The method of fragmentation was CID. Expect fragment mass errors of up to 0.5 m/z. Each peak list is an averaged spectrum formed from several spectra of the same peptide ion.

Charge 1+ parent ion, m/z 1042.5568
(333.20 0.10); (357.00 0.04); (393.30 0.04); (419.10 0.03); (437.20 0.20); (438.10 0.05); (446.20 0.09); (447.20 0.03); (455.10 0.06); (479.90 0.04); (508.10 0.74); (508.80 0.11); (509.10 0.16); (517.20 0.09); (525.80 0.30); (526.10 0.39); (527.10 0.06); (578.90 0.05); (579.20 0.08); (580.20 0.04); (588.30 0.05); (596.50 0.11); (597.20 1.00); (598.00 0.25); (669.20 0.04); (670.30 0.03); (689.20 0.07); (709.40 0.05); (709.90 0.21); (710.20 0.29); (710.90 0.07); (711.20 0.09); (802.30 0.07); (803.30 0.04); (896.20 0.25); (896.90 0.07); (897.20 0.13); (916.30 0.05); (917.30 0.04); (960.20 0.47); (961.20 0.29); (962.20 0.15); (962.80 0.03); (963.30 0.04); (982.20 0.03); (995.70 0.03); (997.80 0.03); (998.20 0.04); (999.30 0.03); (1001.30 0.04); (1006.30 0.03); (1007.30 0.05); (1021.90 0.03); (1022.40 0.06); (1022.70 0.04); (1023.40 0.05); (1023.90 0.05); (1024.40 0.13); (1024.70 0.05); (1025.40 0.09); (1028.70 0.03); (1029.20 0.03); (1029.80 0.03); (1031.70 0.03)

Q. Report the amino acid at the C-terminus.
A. Lysine (K).

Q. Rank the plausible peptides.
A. Q[Gln->pyro-Glu]EITAALWK
Estimated probability: 0.99

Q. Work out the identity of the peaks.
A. y_2 = 333.20, y_3 = 446.20, y_4 = 517.20, b_5 = 526.10, b_6 = 597.20, b_7 = 710.20, b_8 = 896.20, b_4-H2O = 437.20, b_5-H2O = 508.10, b_6-H2O = 579.20, parent-H2O = 1024.40, b_4-H2O iso1 = 438.10, y_3 iso1 = 447.20, b_5 iso1 = 527.10, b_6-H2O iso1 = 580.20

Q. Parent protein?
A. S-adenosylmethionine decarboxylase proenzyme (speD, P0A7F6), residues 242 to 250.

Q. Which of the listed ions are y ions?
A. y2, y3 and y4.